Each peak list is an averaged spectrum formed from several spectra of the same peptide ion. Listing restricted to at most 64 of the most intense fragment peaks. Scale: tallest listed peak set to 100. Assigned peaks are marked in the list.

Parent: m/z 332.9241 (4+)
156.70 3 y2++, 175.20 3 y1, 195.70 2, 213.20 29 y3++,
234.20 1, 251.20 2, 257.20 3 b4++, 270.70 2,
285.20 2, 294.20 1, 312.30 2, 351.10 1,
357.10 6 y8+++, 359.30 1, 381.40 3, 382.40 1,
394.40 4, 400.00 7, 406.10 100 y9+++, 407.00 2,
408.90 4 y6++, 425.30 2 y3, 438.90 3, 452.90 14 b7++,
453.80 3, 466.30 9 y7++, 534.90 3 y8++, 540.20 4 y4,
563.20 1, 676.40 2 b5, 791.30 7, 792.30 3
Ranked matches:
1. LFHDYLDLHR (confidence 99%)
PTMs: none; Molecular formula: C62H89N17O16; Cleavages seen: 9 of 9; Protein's organism: Escherichia coli

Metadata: In terms of species, the sample is from Escherichia coli. The fragments were produced by CID. Expect fragment mass errors of up to 0.5 m/z.